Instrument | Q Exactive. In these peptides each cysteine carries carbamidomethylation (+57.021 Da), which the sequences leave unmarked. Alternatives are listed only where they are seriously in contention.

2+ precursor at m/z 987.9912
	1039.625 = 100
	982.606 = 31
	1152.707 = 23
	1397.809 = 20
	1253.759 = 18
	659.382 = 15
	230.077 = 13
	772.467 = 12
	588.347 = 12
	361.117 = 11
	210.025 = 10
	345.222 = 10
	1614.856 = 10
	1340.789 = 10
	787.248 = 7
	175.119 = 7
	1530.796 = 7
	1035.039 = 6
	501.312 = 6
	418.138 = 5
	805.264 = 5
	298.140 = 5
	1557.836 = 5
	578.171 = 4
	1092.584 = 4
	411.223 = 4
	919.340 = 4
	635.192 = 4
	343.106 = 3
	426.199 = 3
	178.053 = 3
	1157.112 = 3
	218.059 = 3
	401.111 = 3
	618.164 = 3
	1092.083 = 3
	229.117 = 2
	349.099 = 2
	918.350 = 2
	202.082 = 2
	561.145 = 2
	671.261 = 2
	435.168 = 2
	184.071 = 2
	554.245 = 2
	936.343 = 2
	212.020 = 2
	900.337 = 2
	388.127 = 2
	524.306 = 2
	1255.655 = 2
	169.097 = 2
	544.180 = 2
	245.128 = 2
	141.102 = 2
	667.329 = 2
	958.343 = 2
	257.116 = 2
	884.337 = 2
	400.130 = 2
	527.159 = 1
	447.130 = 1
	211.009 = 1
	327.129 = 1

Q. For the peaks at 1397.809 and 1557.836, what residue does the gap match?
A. Delta = 160.027; match: cysteine (C) with carbamidomethylation (residue mass 160.031).

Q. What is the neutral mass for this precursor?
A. Neutral mass = 2 × (m/z − 1.00728) = 1973.968 Da.

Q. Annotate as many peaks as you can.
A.
175.119,y1
202.082,a2
218.059,int. GC
230.077,b2
343.106,b3-18
345.222,y3
349.099,int. MGC
361.117,b3
400.130,b4-18
401.111,b4-17
418.138,b4
501.312,y5
561.145,b5-17
578.171,b5
588.347,y6
618.164,b6-17
635.192,b6
659.382,y7
772.467,y8
805.264,b8-18
918.350,b9-18
919.340,b9-17
936.343,b9
982.606,y10
1039.625,y11
1152.707,y12
1253.759,y13
1340.789,y14
1397.809,y15
1557.836,y16
1614.856,y17

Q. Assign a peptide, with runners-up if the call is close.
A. NDMGCGSTIGPILASGVGIR
Estimated confidence: 99%